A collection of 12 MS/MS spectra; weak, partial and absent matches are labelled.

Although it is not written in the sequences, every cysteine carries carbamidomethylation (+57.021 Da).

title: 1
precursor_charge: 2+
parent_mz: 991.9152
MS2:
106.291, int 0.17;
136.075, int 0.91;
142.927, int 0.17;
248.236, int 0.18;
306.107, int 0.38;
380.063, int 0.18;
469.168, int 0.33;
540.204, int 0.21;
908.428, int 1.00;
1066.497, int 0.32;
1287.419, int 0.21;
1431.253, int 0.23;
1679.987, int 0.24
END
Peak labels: {"908.43": "y7", "136.08": "immonium Y", "306.11": "b2", "469.17": "b3", "1066.50": "y9", "540.20": "b4"}
Peptide call: [+43.0058]-FDYAFDDSAPNEMVYR (possible, 40%) / none of these (possible, 60%)

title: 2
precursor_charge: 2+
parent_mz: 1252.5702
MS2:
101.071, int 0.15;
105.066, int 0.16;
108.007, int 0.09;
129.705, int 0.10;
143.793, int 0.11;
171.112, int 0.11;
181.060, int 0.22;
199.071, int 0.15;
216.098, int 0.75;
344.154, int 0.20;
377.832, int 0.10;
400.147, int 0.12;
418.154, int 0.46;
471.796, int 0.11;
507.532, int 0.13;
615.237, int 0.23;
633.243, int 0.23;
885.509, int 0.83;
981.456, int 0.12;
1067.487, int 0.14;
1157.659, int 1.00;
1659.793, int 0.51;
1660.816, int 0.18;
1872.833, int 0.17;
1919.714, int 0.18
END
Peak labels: {"216.10": "b2", "1659.79": "y15", "418.15": "QSSD internal", "615.24": "b6-H2O", "633.24": "b6", "344.15": "b3", "199.07": "b2-NH3", "101.07": "immonium Q", "171.11": "y2-H2O"}
Peptide call: SQQSSDPDPNCVDRPVEGYLAVA (possible, 60%) / none of these (possible, 40%)

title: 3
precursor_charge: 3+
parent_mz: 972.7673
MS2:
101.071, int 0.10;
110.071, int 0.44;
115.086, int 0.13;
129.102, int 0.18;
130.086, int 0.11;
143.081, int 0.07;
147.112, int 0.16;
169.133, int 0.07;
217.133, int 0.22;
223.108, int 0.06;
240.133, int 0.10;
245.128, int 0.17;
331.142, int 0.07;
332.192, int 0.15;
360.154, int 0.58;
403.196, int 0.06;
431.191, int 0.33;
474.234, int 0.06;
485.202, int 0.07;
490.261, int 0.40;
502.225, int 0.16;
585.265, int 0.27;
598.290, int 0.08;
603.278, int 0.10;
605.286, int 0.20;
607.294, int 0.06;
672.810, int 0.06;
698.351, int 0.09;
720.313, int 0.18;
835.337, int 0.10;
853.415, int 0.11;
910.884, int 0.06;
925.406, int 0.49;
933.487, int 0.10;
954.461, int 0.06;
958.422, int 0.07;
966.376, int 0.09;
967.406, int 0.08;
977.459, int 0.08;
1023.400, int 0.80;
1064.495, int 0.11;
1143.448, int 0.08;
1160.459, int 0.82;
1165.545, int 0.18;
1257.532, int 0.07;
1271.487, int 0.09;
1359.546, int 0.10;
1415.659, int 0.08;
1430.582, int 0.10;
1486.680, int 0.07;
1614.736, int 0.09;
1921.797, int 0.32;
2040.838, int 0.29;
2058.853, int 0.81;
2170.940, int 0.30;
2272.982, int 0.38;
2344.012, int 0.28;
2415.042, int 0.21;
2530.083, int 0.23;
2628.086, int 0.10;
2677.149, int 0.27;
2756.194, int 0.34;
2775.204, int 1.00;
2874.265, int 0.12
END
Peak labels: {"1160.46": "y11", "2058.85": "y20", "1023.40": "y10", "360.15": "PFD internal", "925.41": "y27 3+", "110.07": "immonium H", "490.26": "y5", "2272.98": "y22", "2756.19": "y27-H2O", "431.19": "PFDA internal", "1921.80": "y19", "2040.84": "y20-H2O", "2344.01": "y23", "2677.15": "y26", "2530.08": "y25", "217.13": "PF-CO internal", "2415.04": "y24", "605.29": "y6", "129.10": "y1-H2O", "1165.55": "b11-H2O", "720.31": "y7", "245.13": "PF internal", "502.23": "b4", "147.11": "y1", "332.19": "y3", "115.09": "a1", "130.09": "y1-NH3", "835.34": "y8", "101.07": "immonium Q", "1430.58": "y14", "1359.55": "y13", "603.28": "PFDAAT internal", "240.13": "b2", "1271.49": "y12-NH3", "966.38": "y9", "1143.45": "y11-NH3", "143.08": "b1", "1486.68": "b14", "474.23": "a4", "910.88": "y18 2+"}
Peptide call: [+43.0058]-VPFDAATLHTSTAMAAQHGMDDDGTGQK (likely, 70%) / none of these (unlikely, 30%)

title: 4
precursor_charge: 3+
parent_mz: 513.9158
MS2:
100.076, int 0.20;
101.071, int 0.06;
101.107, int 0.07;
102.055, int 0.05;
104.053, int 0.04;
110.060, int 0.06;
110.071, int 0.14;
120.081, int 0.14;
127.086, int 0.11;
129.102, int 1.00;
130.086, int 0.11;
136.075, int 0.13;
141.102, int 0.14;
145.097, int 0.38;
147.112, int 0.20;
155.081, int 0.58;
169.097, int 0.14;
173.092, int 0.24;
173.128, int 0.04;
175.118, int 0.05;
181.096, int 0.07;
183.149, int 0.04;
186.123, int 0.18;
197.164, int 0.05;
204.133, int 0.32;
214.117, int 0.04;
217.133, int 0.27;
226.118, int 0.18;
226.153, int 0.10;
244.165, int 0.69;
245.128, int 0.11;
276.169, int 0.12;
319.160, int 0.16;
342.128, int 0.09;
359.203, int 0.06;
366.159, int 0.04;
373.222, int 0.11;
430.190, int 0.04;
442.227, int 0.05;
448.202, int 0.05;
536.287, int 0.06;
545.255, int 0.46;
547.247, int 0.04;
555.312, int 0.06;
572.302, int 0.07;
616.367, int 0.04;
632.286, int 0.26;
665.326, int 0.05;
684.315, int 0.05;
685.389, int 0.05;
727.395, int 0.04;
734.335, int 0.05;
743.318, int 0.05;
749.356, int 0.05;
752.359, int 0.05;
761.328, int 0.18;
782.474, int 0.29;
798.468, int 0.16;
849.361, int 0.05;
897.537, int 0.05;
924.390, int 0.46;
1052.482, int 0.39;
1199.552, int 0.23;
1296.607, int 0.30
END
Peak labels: {"129.10": "y1-H2O", "155.08": "b2-H2O", "545.26": "y5", "924.39": "y8", "1052.48": "y9", "145.10": "a2", "204.13": "y2", "1296.61": "y11", "217.13": "PF-CO internal", "632.29": "y6", "173.09": "b2", "1199.55": "y10", "147.11": "y1", "226.12": "b3-H2O", "761.33": "y7", "186.12": "y2-H2O", "319.16": "y3", "141.10": "AP-CO internal", "169.10": "AP internal", "120.08": "immonium F", "136.08": "immonium Y", "276.17": "FK internal", "245.13": "PF internal", "130.09": "y1-NH3", "373.22": "PFK internal", "342.13": "PEN[+0.9840] internal", "101.11": "immonium K", "536.29": "PFKY internal", "448.20": "y4", "102.06": "immonium E", "752.36": "PFKYES internal", "743.32": "y7-H2O", "665.33": "PFKYE internal", "430.19": "y4-H2O"}
Peptide call: ATAPFKYESPEN[+0.9840]GK (confident, 99%)
Modifications: deamidation on N12

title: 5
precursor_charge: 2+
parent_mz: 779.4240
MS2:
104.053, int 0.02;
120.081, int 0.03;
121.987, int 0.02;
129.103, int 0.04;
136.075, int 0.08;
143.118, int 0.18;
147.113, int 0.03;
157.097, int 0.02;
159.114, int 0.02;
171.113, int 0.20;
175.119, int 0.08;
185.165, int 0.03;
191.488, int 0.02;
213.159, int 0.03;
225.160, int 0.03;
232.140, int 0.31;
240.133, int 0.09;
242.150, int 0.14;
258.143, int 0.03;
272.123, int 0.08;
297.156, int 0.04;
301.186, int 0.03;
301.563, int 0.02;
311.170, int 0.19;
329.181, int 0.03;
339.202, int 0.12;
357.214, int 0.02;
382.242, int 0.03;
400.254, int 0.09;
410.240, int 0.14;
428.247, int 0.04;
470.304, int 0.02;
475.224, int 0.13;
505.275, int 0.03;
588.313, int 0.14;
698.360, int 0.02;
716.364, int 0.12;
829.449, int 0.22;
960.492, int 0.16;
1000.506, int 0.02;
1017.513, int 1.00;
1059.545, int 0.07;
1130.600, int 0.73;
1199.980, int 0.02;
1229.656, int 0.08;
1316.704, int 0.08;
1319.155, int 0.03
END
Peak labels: {"1017.51": "y10", "1130.60": "y11", "232.14": "y2", "829.45": "y8", "171.11": "b2", "311.17": "b4-H2O", "143.12": "a2", "960.49": "y9", "410.24": "b5-H2O", "242.15": "b3", "588.31": "y6", "475.22": "y5", "716.36": "y7", "240.13": "ASV-H2O internal", "400.25": "a5", "1316.70": "y13", "175.12": "y1", "1229.66": "y12", "428.25": "b5", "213.16": "VL internal", "329.18": "b4", "301.19": "a4", "185.17": "VL-CO internal", "258.14": "ASV internal", "357.21": "SVLG internal", "698.36": "y7-H2O", "104.05": "immonium M"}
Peptide call: GIASVLGMLQLGADGR (confident, 99%)
Modifications: none

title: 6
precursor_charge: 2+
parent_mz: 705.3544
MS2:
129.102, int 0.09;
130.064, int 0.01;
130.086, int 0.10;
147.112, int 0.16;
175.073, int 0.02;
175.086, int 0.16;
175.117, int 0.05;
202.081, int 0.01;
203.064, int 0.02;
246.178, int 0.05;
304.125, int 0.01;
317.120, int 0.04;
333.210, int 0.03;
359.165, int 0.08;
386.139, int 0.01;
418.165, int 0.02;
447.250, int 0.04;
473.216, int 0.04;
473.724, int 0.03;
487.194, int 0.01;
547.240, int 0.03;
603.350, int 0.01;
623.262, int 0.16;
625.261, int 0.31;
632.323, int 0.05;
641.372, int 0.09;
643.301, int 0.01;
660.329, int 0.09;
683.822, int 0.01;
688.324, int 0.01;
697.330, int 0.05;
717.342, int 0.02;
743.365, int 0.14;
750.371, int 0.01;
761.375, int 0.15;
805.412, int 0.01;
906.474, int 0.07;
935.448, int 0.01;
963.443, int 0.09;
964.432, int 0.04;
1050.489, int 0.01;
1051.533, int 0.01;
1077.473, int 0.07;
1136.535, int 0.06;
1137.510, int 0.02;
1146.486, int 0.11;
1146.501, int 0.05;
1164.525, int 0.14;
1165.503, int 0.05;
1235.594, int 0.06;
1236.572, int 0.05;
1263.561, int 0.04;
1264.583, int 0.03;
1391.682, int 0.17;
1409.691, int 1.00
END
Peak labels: {"1409.69": "p", "147.11": "y1", "761.38": "b7", "743.37": "b7-H2O", "1164.53": "b10", "130.09": "y1-NH3", "963.44": "b8", "129.10": "y1-H2O", "660.33": "b6", "359.17": "b3", "1077.47": "b9", "1235.59": "y11-H2O", "1236.57": "y11-NH3", "1146.50": "b10-H2O", "246.18": "y2", "447.25": "y4", "473.22": "b8-H2O 2+", "1263.56": "b11", "547.24": "b5", "333.21": "y3", "473.72": "b8-NH3 2+", "418.17": "TW[+15.9949]N internal", "935.45": "a8", "750.37": "y6", "1051.53": "y9", "643.30": "b6-NH3"}
Peptide call: RSDTSLTW[+15.9949]NSVK (probable, 90%)
Modifications: oxidation on W8

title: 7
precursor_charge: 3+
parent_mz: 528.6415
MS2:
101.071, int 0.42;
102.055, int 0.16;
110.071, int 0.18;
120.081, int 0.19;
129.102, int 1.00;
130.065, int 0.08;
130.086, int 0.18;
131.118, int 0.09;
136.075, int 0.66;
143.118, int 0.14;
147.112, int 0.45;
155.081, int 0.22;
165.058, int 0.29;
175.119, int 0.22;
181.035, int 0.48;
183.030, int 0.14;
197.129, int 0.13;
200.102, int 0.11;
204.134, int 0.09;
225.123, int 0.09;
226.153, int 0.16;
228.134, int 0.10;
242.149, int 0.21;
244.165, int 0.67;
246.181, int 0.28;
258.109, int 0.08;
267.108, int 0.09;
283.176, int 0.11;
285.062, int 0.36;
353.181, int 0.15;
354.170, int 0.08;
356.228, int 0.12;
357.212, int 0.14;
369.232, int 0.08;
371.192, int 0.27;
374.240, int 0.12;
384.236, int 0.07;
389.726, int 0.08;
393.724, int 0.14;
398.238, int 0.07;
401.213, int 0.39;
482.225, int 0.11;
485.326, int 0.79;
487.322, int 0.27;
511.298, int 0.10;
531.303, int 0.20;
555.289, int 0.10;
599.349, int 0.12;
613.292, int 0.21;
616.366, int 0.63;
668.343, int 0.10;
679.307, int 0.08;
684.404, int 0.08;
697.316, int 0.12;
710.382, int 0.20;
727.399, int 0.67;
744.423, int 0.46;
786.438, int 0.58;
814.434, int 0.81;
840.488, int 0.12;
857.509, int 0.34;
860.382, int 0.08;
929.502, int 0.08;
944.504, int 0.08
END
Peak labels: {"129.10": "y1-H2O", "244.17": "y4 2+", "616.37": "y5", "744.42": "y6", "147.11": "y1", "101.07": "immonium Q", "857.51": "y7", "246.18": "y2", "371.19": "LQE internal", "487.32": "y4", "710.38": "b6-NH3", "130.09": "y1-NH3", "102.06": "immonium E", "353.18": "LQE-H2O internal", "357.21": "y3-NH3", "840.49": "b7", "374.24": "y3", "599.35": "b5", "356.23": "y3-H2O", "283.18": "b2-NH3"}
Peptide call: [+43.0058]-KKVEAQLQELQVK (possible, 40%) / K[+43.0058]KVEAQLQELQVK (unlikely, 30%) / KK[+43.0058]VEAQLQELQVK (unlikely, 15%)
These differ only in where the modification sits.

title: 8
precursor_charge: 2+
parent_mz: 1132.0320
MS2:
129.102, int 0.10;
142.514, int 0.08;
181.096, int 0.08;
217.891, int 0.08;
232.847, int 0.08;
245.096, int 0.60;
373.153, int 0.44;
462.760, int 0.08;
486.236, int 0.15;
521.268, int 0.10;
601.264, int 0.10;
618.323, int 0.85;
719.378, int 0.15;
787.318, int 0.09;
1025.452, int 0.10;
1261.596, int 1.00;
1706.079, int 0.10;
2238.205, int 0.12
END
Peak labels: {"1261.60": "y10", "618.32": "y5", "245.10": "PM[+15.9949] internal", "373.15": "PM[+15.9949]Q internal", "719.38": "y6", "486.24": "LPM[+15.9949]Q internal", "129.10": "y1-H2O", "521.27": "y4", "601.26": "PM[+15.9949]QID internal"}
Peptide call: TLPM[+15.9949]QIDGEPWMQTPCTIK isolated at M+1 (possible, 55%) / none of these (possible, 45%)

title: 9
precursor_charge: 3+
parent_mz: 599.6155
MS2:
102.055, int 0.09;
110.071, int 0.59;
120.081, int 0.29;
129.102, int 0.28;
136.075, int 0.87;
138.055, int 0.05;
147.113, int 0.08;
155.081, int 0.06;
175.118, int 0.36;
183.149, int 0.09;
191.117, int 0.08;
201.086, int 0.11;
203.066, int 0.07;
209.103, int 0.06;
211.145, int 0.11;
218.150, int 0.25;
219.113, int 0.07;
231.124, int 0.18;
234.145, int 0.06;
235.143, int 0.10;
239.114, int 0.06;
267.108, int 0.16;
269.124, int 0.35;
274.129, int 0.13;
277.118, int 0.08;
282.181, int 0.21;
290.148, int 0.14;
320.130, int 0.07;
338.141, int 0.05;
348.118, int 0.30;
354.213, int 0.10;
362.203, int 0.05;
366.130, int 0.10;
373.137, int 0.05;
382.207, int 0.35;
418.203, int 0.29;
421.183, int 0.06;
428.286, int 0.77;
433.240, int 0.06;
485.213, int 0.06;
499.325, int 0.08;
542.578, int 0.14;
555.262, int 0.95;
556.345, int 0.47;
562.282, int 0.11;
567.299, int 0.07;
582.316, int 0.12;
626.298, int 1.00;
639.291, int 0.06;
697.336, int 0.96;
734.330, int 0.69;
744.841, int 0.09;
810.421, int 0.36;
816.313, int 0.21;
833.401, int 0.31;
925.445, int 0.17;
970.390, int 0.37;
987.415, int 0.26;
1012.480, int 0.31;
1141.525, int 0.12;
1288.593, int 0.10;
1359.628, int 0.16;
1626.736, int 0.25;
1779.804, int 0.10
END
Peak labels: {"626.30": "y5", "697.34": "y6", "555.26": "y4", "110.07": "immonium H", "970.39": "b8-NH3", "175.12": "y1", "810.42": "y7", "1012.48": "y9", "418.20": "y3", "120.08": "immonium F", "987.42": "b8", "925.45": "y8", "1359.63": "y12", "267.11": "HE internal", "290.15": "y2", "542.58": "y14 3+", "1141.53": "y10", "201.09": "EA internal", "1288.59": "y11", "102.06": "immonium E", "744.84": "y13 2+", "277.12": "FE internal", "191.12": "AF-CO internal", "219.11": "AF internal", "203.07": "SD internal", "209.10": "AH internal", "421.18": "b3-NH3", "485.21": "b8-H2O 2+", "239.11": "HE-CO internal", "639.29": "b5-NH3"}
Peptide call: [+43.0058]-KHEAFESDLAAHQDR (likely, 80%) / none of these (unlikely, 20%)

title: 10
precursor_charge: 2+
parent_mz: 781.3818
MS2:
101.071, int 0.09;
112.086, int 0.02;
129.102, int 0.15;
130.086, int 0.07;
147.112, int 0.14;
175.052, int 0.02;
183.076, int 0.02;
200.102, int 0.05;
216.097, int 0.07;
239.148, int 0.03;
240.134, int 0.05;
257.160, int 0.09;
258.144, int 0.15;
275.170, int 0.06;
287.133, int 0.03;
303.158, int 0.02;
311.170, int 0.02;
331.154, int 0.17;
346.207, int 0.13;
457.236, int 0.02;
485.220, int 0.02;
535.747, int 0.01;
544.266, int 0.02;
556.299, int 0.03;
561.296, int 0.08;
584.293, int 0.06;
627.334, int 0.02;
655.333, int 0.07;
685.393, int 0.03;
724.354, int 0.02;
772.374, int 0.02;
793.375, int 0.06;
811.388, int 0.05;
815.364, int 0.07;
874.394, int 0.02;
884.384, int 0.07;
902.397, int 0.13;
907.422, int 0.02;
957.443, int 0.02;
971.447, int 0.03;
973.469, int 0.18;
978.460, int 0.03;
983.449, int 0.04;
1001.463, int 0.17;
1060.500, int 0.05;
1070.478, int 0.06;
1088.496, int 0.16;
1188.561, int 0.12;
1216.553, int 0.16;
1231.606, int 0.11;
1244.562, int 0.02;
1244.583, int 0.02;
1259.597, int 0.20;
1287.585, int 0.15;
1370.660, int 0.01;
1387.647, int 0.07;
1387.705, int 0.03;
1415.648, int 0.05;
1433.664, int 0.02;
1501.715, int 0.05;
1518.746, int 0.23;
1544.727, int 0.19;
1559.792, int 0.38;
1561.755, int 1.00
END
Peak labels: {"1561.76": "p", "1259.60": "a12", "973.47": "a9", "1001.46": "b9", "331.15": "b2", "1216.55": "b11", "1088.50": "b10", "1287.59": "b12", "129.10": "y1-H2O", "258.14": "y2-NH3", "147.11": "y1", "346.21": "y3", "902.40": "b8", "1188.56": "a11", "1231.61": "y12", "101.07": "immonium Q", "257.16": "y2-H2O", "561.30": "y5", "815.36": "b7", "1387.65": "a13", "884.38": "b8-H2O", "655.33": "b6", "130.09": "y1-NH3", "216.10": "SQ internal", "584.29": "b5", "275.17": "y2", "1070.48": "b10-H2O", "200.10": "QA internal", "1415.65": "b13", "1060.50": "y10-NH3", "983.45": "b9-H2O", "978.46": "y9", "287.13": "SQA internal", "1387.71": "y13", "556.30": "a5", "175.05": "b1", "112.09": "immonium R-NH3", "544.27": "y5-NH3", "457.24": "y4-NH3", "303.16": "a2", "485.22": "PGVAC internal", "772.37": "p-H2O 2+", "907.42": "y8", "874.39": "a8", "627.33": "a6", "535.75": "b10-H2O 2+"}
Peptide call: [+43.0058]-MRPGVACSVSQAQK (probable, 90%)
Modifications: carbamylation on the N-terminus

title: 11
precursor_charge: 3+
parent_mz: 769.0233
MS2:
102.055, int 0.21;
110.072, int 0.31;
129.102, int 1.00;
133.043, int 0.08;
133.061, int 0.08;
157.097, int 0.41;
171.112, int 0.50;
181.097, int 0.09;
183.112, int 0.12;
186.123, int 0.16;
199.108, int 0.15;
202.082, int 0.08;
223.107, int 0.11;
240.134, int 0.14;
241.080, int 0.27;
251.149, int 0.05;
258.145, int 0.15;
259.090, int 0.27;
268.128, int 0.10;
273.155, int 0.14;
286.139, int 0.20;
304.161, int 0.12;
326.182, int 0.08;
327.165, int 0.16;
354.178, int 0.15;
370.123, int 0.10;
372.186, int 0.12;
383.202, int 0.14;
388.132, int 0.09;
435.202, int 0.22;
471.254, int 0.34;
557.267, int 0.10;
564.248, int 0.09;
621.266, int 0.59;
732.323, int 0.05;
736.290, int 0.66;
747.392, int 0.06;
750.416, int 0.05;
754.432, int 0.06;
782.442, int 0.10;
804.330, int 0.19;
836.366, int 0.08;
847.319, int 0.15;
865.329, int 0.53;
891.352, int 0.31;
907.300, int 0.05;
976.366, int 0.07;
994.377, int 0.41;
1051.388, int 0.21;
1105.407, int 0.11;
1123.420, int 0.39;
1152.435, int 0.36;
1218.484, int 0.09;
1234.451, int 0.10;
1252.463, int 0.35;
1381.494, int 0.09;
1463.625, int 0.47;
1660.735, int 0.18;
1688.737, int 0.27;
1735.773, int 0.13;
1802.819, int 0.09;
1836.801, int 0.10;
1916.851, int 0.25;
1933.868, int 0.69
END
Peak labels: {"1933.87": "y18", "171.11": "b2", "1463.63": "y13", "1152.44": "y10", "471.25": "PTSGK internal", "891.35": "y8", "110.07": "immonium H", "1916.85": "y18-NH3", "1051.39": "y9", "286.14": "PTS internal", "804.33": "y7", "258.15": "b3", "354.18": "b4-H2O", "273.16": "SGK internal", "240.13": "b3-H2O", "383.20": "y3", "1735.77": "y16", "372.19": "b4", "268.13": "PTS-H2O internal", "1836.80": "y17", "557.27": "y5", "133.04": "immonium C(cam)", "133.06": "y1", "732.32": "y13 2+"}
Peptide call: LGSNPTSGKPTITCSSCSSHIN (confident, 99%)
Modifications: only the fixed ones

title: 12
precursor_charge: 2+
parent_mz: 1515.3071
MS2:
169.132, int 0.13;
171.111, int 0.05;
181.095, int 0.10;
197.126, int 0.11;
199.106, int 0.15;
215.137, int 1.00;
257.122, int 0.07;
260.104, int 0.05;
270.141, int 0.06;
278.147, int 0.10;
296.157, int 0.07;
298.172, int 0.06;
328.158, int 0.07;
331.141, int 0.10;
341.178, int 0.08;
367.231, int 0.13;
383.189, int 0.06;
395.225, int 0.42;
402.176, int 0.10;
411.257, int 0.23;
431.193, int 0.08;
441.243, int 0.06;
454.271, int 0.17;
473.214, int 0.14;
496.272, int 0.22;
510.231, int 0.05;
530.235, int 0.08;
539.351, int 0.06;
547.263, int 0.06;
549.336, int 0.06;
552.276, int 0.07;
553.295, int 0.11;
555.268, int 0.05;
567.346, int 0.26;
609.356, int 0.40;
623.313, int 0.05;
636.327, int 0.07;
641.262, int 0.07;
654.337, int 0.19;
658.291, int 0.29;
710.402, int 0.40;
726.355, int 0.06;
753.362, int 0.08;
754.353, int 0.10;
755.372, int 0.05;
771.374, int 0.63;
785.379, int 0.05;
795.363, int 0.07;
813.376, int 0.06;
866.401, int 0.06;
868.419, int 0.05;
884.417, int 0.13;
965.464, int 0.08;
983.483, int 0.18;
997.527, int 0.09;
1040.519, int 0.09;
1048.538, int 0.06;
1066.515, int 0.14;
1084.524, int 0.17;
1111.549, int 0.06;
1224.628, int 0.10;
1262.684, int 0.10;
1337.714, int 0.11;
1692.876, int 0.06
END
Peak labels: {"215.14": "y2", "771.37": "b8", "395.23": "PTPV internal", "710.40": "y7", "609.36": "y6", "658.29": "b7", "567.35": "PATALL internal", "411.26": "y4", "199.11": "PT internal", "473.21": "b5", "553.30": "PDGLAV internal", "197.13": "y2-H2O", "1337.71": "b14", "1224.63": "b13", "278.15": "PTP-H2O internal", "1262.68": "y13", "331.14": "b3", "181.10": "PT-H2O internal", "754.35": "b8-NH3", "402.18": "b4", "1040.52": "b11", "341.18": "PATA internal", "431.19": "PTMT internal", "530.24": "b6", "753.36": "b8-H2O", "641.26": "b7-NH3", "296.16": "PTP internal", "257.12": "AGQ internal", "328.16": "QAAG internal", "270.14": "PAT internal", "1692.88": "y17", "383.19": "PDGL internal", "298.17": "VTP internal", "1111.55": "b12", "171.11": "GL internal", "260.10": "MQ internal", "868.42": "b9"}
Peptide call: AMQAAGQIPATALLPTMTPDGLAVTPTPVPV (confident, 99%)
Modifications: none

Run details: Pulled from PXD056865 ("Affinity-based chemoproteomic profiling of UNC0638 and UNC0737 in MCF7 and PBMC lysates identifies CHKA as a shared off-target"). Source species: Homo sapiens. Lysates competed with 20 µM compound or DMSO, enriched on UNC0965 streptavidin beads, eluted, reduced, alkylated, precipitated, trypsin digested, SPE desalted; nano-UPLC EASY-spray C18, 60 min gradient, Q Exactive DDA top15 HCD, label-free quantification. The protein sample was treated with trypsin for digestion. Analysis was carried out on Q Exactive. These are deconvoluted peaks, so an ion of higher charge, the precursor included, can appear at its 1+ m/z.